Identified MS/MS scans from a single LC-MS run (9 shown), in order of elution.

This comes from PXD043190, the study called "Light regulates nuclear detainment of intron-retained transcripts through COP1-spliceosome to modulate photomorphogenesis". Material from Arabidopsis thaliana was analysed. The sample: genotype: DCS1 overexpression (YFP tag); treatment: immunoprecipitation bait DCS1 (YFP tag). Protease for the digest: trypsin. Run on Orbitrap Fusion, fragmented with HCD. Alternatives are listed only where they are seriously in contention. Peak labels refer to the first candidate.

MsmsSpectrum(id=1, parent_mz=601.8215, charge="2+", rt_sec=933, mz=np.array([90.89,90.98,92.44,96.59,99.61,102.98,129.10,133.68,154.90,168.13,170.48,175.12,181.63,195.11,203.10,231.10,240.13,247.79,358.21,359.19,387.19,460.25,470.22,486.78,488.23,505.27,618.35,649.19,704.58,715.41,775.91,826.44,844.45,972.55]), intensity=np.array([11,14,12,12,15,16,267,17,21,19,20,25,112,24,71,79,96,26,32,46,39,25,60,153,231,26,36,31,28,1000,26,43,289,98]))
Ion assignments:
175.12	y1
505.27	y4
618.35	y5
715.41	y6
358.21	y6++
844.45	y7
972.55	y8
486.78	y8++
231.10	b2
359.19	b3
488.23	b4
387.19	y3-NH3
826.44	y7-H2O
470.22	b4-H2O
203.10	a2
Putative peptide: TEKEPITQTR
Assignment confidence: 99%
Mods: none; Monoisotopic mass: 1201.6303 Da

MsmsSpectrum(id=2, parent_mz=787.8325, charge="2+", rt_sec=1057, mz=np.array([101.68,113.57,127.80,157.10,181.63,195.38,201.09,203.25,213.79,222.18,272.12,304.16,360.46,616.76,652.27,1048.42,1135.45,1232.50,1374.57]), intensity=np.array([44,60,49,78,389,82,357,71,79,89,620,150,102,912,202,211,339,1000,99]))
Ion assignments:
304.16	y2
1048.42	y9
1135.45	y10
1232.50	y11
616.76	y11++
652.27	y12++
1374.57	y13
201.09	b2
272.12	b3
Putative peptide: AEAAPSGGENEEEER
Assignment confidence: 90%
Mods: none; Monoisotopic mass: 1573.6492 Da

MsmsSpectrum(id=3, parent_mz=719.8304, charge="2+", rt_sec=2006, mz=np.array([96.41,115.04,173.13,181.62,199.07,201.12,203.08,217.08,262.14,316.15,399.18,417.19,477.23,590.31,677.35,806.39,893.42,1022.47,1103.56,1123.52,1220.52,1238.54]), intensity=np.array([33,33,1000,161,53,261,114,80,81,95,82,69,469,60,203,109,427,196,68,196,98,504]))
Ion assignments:
262.14	y2
477.23	y4
590.31	y5
677.35	y6
806.39	y7
893.42	y8
1022.47	y9
1123.52	y10
1238.54	y11
201.12	b2
316.15	b3
417.19	b4
399.18	b4-H2O
173.13	a2
199.07	int DT-H2O
217.08	int DT
Putative peptide: SIDTESESISQDK
Assignment confidence: 99%
Mods: none; Monoisotopic mass: 1437.6471 Da

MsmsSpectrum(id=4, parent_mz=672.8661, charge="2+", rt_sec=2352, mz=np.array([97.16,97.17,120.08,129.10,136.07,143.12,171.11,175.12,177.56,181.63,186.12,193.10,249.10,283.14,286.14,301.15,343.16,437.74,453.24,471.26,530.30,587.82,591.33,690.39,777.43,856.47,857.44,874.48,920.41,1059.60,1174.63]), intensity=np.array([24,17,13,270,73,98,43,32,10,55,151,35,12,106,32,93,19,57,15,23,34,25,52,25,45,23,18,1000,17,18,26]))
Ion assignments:
175.12	y1
591.33	y5
690.39	y6
777.43	y7
874.48	y8
437.74	y8++
1059.60	y10
530.30	y10++
1174.63	y11
587.82	y11++
171.11	b2
286.14	b3
343.16	b4
471.26	b5
856.47	y8-H2O
857.44	y8-NH3
453.24	b5-H2O
143.12	a2
186.12	int GK
301.15	int DGK
136.07	Imm-Y
Putative peptide: GIDGKPSVGPVYR
Assignment confidence: 99%
Mods: none; Monoisotopic mass: 1343.7197 Da

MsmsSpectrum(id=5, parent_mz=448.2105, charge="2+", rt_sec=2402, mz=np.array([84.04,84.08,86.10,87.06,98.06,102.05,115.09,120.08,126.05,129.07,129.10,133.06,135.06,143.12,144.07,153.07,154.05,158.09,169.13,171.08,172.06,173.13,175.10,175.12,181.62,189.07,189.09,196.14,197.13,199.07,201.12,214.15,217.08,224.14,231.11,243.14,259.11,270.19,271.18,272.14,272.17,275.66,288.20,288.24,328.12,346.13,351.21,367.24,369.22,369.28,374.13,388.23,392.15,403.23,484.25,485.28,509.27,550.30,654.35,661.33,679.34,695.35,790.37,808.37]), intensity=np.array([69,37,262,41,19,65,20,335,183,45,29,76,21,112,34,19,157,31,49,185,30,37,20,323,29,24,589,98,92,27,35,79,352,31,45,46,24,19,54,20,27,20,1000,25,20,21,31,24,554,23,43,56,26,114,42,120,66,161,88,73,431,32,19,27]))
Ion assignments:
175.12	y1
288.20	y2
403.23	y3
550.30	y4
275.66	y4++
679.34	y5
808.37	y6
217.08	b2
346.13	b3
158.09	y1-NH3
270.19	y2-H2O
271.18	y2-NH3
661.33	y5-H2O
790.37	y6-H2O
199.07	b2-H2O
328.12	b3-H2O
189.09	a2
374.13	int EFD-H2O
392.15	int EFD
84.04	Imm-E-H2O
86.10	Imm-L/I
102.05	Imm-E
120.08	Imm-F
Putative peptide: SEEFDIR
Assignment confidence: 99%
Mods: none; Monoisotopic mass: 894.4083 Da

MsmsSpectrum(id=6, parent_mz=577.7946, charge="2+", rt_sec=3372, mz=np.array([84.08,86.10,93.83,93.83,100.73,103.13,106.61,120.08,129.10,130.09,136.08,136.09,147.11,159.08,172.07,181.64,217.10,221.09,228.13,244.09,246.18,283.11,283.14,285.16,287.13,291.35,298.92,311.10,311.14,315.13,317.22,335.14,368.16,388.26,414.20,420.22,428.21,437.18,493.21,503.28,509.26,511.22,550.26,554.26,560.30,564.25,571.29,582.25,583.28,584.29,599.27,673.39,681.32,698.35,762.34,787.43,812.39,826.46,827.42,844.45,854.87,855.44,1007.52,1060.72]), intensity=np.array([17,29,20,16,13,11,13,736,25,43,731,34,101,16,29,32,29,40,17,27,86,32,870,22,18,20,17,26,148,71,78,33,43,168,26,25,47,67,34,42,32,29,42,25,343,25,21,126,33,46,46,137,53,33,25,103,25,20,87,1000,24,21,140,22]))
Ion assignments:
147.11	y1
246.18	y2
317.22	y3
388.26	y4
503.28	y5
560.30	y6
673.39	y7
787.43	y8
844.45	y9
1007.52	y10
311.14	b2
368.16	b3
129.10	y1-H2O
130.09	y1-NH3
827.42	y9-NH3
283.14	a2
172.07	int GN
221.09	int YG
228.13	int NL
244.09	int GDA
285.16	int GNL
315.13	int GDAA
335.14	int YGN
84.08	Imm-K-NH3
86.10	Imm-L/I
120.08	Imm-F
136.08	Imm-Y
Putative peptide: FYGNLGDAAVK
Assignment confidence: 99%
Mods: none; Monoisotopic mass: 1153.5768 Da

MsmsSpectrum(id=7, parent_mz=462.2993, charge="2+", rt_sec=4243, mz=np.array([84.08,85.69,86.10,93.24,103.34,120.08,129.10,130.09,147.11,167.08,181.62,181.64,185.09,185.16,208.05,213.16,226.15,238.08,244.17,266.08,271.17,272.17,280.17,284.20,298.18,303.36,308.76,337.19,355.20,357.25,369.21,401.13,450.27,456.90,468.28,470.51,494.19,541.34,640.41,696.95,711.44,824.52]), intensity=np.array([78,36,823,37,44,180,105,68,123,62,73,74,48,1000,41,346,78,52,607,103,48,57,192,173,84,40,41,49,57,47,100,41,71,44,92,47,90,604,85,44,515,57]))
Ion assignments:
147.11	y1
244.17	y2
357.25	y3
541.34	y5
271.17	y5++
640.41	y6
711.44	y7
824.52	y8
213.16	b2
284.20	b3
129.10	y1-H2O
130.09	y1-NH3
226.15	y2-H2O
185.16	a2
167.08	int PS-H2O
185.09	int PS
280.17	int PSL-H2O
298.18	int PSL
355.20	int AVPS
84.08	Imm-K-NH3
86.10	Imm-L/I
Putative peptide: VIAVPSLPK
Assignment confidence: 99%
Mods: none; Monoisotopic mass: 922.5852 Da

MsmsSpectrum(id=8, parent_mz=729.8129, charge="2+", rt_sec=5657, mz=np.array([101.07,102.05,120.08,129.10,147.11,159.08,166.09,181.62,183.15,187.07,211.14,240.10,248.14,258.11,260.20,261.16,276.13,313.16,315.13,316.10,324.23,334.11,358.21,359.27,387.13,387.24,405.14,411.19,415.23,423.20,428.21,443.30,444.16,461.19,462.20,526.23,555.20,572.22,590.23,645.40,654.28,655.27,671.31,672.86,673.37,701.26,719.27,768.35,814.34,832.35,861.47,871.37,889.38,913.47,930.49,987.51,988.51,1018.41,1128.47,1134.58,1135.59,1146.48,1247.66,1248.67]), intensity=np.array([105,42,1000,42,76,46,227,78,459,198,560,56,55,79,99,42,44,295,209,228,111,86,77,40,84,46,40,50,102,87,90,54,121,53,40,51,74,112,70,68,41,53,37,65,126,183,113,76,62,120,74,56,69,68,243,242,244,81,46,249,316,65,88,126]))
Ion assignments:
166.09	y1
313.16	y2
187.07	b2
334.11	b3
405.14	b4
590.23	b6
719.27	b7
832.35	b8
889.38	b9
1018.41	b10
1146.48	b11
423.20	y3-H2O
316.10	b3-H2O
387.13	b4-H2O
444.16	b5-H2O
526.23	b6-CH4SO
572.22	b6-H2O
655.27	b7-CH4SO
701.26	b7-H2O
768.35	b8-CH4SO
814.34	b8-H2O
871.37	b9-H2O
1128.47	b11-H2O
102.05	a1
159.08	a2
240.10	int QE-H2O
248.14	int QF-CO
258.11	int QE
276.13	int QF
315.13	int GQE
428.21	int GQEL
462.20	int GEQF
101.07	Imm-Q
120.08	Imm-F
Putative peptide: EGM(ox)AGQELGEQFF
Assignment confidence: 99%
Mods: oxidation on M3; Monoisotopic mass: 1457.6133 Da

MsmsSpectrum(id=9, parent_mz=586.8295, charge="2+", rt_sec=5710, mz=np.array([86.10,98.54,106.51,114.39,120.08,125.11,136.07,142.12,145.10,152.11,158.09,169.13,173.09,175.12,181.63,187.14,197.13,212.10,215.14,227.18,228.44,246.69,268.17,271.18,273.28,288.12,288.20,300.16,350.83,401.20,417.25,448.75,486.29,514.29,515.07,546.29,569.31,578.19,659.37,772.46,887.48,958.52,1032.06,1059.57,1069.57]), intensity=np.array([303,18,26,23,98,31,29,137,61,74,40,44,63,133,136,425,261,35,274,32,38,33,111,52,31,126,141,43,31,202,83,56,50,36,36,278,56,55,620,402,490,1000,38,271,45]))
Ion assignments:
175.12	y1
288.20	y2
417.25	y3
546.29	y4
659.37	y5
772.46	y6
887.48	y7
958.52	y8
1059.57	y9
215.14	b2
401.20	b4
514.29	b5
158.09	y1-NH3
271.18	y2-NH3
197.13	b2-H2O
268.17	b3-H2O
187.14	a2
486.29	a5
145.10	int TA-CO
173.09	int TA
227.18	int IL
288.12	int TAD
300.16	int ADI
86.10	Imm-L/I
Putative peptide: LTADILEELR
Assignment confidence: 99%
Mods: none; Monoisotopic mass: 1171.6449 Da